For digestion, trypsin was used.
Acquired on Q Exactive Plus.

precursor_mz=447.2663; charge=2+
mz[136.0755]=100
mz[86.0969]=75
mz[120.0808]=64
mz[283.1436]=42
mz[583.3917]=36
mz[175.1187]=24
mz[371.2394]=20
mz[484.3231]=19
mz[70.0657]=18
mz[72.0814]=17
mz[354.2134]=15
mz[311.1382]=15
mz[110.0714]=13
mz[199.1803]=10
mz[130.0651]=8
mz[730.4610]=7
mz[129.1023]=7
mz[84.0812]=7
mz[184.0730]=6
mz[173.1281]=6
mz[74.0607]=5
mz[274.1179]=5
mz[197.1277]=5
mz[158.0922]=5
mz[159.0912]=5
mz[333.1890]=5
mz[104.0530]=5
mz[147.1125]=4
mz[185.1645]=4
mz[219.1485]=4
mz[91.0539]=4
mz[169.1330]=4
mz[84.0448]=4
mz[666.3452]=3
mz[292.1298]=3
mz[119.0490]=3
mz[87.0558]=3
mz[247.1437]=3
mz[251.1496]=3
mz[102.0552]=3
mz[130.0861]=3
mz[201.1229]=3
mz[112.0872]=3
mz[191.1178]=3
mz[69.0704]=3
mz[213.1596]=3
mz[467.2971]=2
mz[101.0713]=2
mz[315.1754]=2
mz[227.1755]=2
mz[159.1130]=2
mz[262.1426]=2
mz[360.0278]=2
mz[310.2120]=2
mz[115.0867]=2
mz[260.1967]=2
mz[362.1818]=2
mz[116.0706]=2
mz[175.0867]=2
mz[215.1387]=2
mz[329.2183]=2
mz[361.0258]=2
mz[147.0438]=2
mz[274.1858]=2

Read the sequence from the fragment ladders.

The neutral mass is 892.518 Da for the 2+ precursor at m/z 447.2663.

Here is the y series, read from the C-terminus and starting from water plus a proton (19.018):
y1 175.1187: +156.1009 = R
y2 274.1858: +99.0671 = V
y3 371.2394: +97.0536 = P
y4 484.3231: +113.0837 = L/I
y5 583.3917: +99.0686 = V
y6 730.4610: +147.0693 = F
The gap from the last y ion to the whole peptide (MH+) is 163.06, which corresponds to Y

Match: YFVLPVR, calculated mass 892.517 Da. The masses do not tell L from I, so that choice is not read from the ladders.

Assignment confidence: very strong
Annotated peaks: 70.0657: Imm-P; 72.0814: Imm-V; 86.0969: Imm-L/I; 112.0872: Imm-R-NH3; 120.0808: Imm-F; 136.0755: Imm-Y; 158.0922: y1-NH3; 169.1330: int. PV-CO; 175.1187: y1; 185.1645: int. VL-CO; 197.1277: int. PV; 213.1596: int. VL; 219.1485: int. FV-CO; 247.1437: int. FV; 274.1858: y2; 283.1436: a2; 310.2120: int. VLP; 311.1382: b2; 354.2134: y3-NH3; 371.2394: y3; 467.2971: y4-NH3; 484.3231: y4; 583.3917: y5; 730.4610: y6